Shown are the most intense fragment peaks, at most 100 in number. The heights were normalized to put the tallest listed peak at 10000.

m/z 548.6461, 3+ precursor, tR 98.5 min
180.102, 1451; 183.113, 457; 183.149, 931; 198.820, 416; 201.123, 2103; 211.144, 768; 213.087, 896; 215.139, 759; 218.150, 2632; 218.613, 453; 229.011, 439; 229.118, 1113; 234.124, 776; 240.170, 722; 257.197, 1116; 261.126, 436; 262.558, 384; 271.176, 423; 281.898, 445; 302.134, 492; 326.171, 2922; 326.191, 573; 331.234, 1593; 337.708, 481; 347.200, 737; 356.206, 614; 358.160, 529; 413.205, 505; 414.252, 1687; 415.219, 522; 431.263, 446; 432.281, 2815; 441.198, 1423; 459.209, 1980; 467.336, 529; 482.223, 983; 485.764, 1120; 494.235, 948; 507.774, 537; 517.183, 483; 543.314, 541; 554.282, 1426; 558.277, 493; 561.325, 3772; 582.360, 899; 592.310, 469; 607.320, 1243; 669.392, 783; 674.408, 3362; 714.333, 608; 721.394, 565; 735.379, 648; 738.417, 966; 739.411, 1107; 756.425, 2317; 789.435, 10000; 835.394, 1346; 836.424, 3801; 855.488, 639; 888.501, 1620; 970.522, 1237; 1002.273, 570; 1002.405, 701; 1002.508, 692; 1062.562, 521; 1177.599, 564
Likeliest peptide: KKPLDSSVDLETIAK, probability 99%
PTMs: none | Formula: C72H126N18O25 | Calculated monoisotopic mass: 1642.9142 Da | Intensity explained: 65% | Cleavages seen: 11 of 14 | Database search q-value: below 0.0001 | From protein: ATP-dependent zinc metalloprotease FtsH (ftsH-2, Q8KFM5) | Residues: 394-408 | Observed mass: 1642.916 Da
Fragment annotation: 183.149 (internal-PL-CO), 201.123 (y2-NH3), 211.144 (internal-PL), 215.139 (internal-TI), 218.150 (y2), 229.118 (internal-LD), 240.170 (b2-NH3), 257.197 (b2), 302.134 (internal-SVD), 326.171 (internal-PLD), 326.191 (b6-H2O++), 331.234 (y3), 337.708 (y6++), 358.160 (internal-DLE), 413.205 (internal-PLDS), 415.219 (internal-SVDL), 432.281 (y4), 459.209 (internal-DLET), 467.336 (b4), 485.764 (b9++), 543.314 (y5-H2O), 561.325 (y5), 582.360 (b5), 669.392 (b6), 674.408 (y6), 738.417 (b7-H2O), 756.425 (b7), 789.435 (y7), 855.488 (b8), 888.501 (y8), 970.522 (b9), 1062.562 (y10), 1177.599 (y11)
Probably co-isolated: LM(ox)TQLFGDR [z=2] - 261.126 (b2), 494.235 (y4), 607.320 (y5), 735.379 (y6), 836.424 (y7)

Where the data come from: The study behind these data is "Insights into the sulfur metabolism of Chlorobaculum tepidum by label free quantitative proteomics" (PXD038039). Material from Chlorobaculum tepidum TLS was analysed. Proteolysis was carried out with trypsin. Method used for fragmentation: HCD.